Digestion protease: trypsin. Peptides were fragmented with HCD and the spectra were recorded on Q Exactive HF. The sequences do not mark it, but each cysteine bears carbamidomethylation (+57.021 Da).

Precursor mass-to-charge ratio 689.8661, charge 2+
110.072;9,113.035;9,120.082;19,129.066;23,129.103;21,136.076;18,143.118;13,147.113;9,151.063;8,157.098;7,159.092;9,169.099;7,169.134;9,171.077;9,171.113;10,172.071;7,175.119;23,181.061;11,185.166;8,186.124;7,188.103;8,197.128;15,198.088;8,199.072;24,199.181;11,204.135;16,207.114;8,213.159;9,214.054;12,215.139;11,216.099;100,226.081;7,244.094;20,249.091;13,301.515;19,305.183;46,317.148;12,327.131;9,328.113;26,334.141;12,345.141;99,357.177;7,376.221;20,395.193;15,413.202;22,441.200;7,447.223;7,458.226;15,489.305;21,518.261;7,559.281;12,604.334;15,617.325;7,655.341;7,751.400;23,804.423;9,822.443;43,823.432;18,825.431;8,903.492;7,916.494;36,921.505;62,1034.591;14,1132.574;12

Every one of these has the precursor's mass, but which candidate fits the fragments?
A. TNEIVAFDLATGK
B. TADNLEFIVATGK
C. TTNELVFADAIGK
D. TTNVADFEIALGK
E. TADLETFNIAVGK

It's A: TNEIVAFDLATGK. b and y ions with a match: 13 for A, 4 for B, 4 for C, 3 for D and 2 for E.

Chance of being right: 99%
Peak assignments: 147.113 = y(1); 204.135 = y(2); 305.183 = y(3); 376.221 = y(4); 489.305 = y(5); 604.334 = y(6); 751.400 = y(7); 822.443 = y(8); 921.505 = y(9); 1034.591 = y(10); 216.099 = b(2); 345.141 = b(3); 458.226 = b(4); 129.103 = y(1)-H2O; 186.124 = y(2)-H2O; 804.423 = y(8)-H2O; 903.492 = y(9)-H2O; 198.088 = b(2)-H2O; 199.072 = b(2)-NH3; 327.131 = b(3)-H2O; 328.113 = b(3)-NH3; 441.200 = b(4)-NH3; 188.103 = a(2); 317.148 = a(3); 143.118 = internal-VA-CO; 171.113 = internal-VA; 185.166 = internal-IV-CO; 213.159 = internal-IV; 226.081 = internal-NE-H2O; 244.094 = internal-NE; 334.141 = internal-AFD; 357.177 = internal-NEI; 447.223 = internal-AFDL; 120.082 = imm(F)